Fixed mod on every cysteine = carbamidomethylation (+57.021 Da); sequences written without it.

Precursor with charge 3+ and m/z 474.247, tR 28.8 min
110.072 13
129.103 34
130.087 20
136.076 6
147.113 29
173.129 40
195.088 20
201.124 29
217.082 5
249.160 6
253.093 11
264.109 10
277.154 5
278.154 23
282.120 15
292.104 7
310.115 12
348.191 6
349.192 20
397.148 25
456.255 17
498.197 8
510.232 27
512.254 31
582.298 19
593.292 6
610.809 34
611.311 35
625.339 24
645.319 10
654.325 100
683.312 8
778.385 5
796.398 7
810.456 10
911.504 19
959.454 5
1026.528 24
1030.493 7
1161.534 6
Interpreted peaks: 147.113 y1, 278.154 y2, 349.192 y3, 512.254 y4, 625.339 y5, 810.456 y7, 911.504 y8, 456.255 y8(2+), 1026.528 y9, 582.298 y10(2+), 610.809 y11(2+), 654.325 y12(2+), 201.124 b2, 510.232 b5, 796.398 b8, 129.103 y1-H2O, 130.087 y1-NH3, 645.319 y12-H2O(2+), 778.385 b8-H2O, 173.129 a2, 195.088 GH internal, 217.082 DT internal, 249.160 LY-CO internal, 253.093 HD internal, 264.109 SGH-H2O internal, 277.154 LY internal, 282.120 SGH internal, 310.115 GHD internal, 348.191 LYA internal, 397.148 SGHD internal, 110.072 H immonium, 136.076 Y immonium, 611.311 y11(2+) isotope
Candidates, best first:
1. ISGHDTGKLYAMK (prob. 0.99)
Mods: none; Molecular formula: C62H101N17O19S; Measured neutral mass: 1419.719 Da; Residues the ladder does not order: G7-K8

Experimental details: Derived from Homo sapiens. Digested with trypsin. Fragmentation type: HCD.